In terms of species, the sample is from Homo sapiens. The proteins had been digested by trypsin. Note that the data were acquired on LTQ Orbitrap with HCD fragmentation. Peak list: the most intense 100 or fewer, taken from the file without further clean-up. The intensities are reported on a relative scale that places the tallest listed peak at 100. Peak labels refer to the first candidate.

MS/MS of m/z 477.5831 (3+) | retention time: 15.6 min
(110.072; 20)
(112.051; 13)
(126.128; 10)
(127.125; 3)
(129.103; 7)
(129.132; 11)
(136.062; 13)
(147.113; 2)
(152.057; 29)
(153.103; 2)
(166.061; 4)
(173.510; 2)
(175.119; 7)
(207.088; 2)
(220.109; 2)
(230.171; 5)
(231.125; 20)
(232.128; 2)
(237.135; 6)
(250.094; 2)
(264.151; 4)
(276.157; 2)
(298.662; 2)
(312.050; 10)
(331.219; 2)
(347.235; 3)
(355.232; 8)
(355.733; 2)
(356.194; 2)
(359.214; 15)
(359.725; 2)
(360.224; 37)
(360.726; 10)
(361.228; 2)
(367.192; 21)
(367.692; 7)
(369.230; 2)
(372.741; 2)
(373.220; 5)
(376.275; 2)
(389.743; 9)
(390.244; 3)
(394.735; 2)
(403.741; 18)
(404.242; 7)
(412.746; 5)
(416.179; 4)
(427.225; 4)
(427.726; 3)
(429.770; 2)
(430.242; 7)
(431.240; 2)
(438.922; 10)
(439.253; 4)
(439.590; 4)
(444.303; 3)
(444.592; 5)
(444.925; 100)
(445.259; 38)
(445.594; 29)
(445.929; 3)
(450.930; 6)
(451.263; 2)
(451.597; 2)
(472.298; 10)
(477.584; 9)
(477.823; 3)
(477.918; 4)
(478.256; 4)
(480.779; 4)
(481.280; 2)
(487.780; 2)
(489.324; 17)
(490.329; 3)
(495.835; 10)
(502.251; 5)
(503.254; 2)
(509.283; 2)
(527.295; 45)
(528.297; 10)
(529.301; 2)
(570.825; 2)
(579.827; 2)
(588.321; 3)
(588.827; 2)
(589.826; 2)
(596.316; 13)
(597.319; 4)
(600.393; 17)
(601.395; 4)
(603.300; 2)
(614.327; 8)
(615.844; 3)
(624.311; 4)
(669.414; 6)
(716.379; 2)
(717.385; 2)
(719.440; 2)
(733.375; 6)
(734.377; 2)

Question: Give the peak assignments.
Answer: 175.119: y1 +R, 373.220: y3 +TP, 430.242: y4 +G, 527.295: y5 +P, 264.151: y5^2, 614.327: y6 +S, 359.214: b1 +[+229.1629]-E, 356.194: y3-NH3, 509.283: y5-H2O, 596.316: y6-H2O, 298.662: y6-H2O^2, 331.219: a1, 477.584: p^3, 230.171: cleaved tag, 126.128: reporter ion, 127.125: reporter ion, 129.132: reporter ion, 477.918: p^3+i, 478.256: p^3+2i, 528.297: y5+i, 529.301: y5+2i, 597.319: y6-H2O+i

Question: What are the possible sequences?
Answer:
  [+229.1629]-EEESISPGTPR	0.99

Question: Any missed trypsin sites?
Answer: None present.